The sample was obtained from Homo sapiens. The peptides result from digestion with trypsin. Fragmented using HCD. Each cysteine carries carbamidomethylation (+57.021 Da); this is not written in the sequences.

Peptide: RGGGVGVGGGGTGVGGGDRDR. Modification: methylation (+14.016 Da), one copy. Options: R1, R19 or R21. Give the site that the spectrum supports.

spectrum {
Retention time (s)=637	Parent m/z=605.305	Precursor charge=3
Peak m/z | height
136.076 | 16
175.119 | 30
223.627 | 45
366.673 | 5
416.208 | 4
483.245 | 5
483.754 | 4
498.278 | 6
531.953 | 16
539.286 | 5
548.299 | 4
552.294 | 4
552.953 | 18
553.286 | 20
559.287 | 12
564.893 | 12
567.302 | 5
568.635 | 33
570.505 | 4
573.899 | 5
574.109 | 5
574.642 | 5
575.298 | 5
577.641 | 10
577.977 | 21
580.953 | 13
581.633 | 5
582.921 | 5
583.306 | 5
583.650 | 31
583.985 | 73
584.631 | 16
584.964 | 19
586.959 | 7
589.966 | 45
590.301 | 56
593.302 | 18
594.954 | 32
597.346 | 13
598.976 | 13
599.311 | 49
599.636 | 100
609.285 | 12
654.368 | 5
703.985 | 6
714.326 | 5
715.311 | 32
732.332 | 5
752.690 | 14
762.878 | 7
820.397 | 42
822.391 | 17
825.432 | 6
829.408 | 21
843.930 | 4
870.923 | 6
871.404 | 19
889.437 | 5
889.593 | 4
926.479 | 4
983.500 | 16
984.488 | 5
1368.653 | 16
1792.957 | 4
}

The observation of y3^2+ at 223.627, y20^2+ at 822.391 and b18 at 1368.653 is consistent with R1 and inconsistent with R19. The evidence from y1 at 175.119, y3^2+ at 223.627 and y20^2+ at 822.391 fits R1 and not R21. The modified site is R1, giving R(me)GGGVGVGGGGTGVGGGDRDR.

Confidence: high, 99%
Ion assignments: 175.12 -> y1, 223.63 -> y3^2+, 732.33 -> y7, 366.67 -> y7^2+, 416.21 -> y8^2+, 609.29 -> y14^2+, 822.39 -> y20^2+, 498.28 -> b6, 597.35 -> b7, 654.37 -> b8, 825.43 -> b11, 926.48 -> b12, 983.50 -> b13, 1368.65 -> b18, 762.88 -> b19^2+, 820.40 -> b20^2+, 714.33 -> y7-18, 715.31 -> y7-17, 871.40 -> y9-17, 483.25 -> b13-18^2+, 590.30 -> b16-17^2+, 599.64 -> parent-17^3+